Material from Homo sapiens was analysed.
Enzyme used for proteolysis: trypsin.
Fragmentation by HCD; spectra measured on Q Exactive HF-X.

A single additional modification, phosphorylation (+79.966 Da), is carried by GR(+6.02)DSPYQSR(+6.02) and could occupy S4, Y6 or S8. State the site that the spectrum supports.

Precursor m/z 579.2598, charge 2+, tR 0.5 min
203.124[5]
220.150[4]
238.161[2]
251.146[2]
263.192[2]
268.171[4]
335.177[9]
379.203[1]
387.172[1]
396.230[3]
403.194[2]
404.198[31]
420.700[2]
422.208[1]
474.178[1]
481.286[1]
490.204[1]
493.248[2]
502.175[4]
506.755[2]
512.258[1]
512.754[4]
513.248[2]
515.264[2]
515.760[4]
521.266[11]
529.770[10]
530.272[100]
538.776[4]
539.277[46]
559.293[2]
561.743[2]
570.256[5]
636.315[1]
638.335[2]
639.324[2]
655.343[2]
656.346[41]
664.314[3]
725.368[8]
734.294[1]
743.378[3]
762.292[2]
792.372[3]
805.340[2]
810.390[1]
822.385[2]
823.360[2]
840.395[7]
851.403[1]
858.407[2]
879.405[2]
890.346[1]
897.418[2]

Modification at S4 explains b4 at 502.175, y4 at 559.293 and y5 at 656.346; modification at Y6 does not. The observation of y2 at 268.171, b4 at 502.175 and y5 at 656.346 is consistent with S4 and inconsistent with S8. With the modification at S4, the peptide reads GR(+6.02)DS(+79.97)PYQSR(+6.02).

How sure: very high
Fragment assignments: 530.272 = p-H3PO4++, 656.346 = y5, 404.198 = b4-H3PO4, 335.177 = b3, 725.368 = y6-H3PO4, 840.395 = y7-H3PO4, 570.256 = p-H2O++, 203.124 = b2-NH3, 268.171 = y2, 502.175 = b4, 220.150 = b2, 792.372 = b7-H3PO4, 664.314 = b6-H3PO4, 396.230 = y3, 251.146 = y2-NH3, 638.335 = y5-H2O, 639.324 = y5-NH3, 879.405 = b8-H3PO4, 559.293 = y4, 805.340 = y6-H2O, 762.292 = b6, 420.700 = y7-H3PO4++, 890.346 = b7, 379.203 = y3-NH3, 474.178 = a4, 734.294 = a6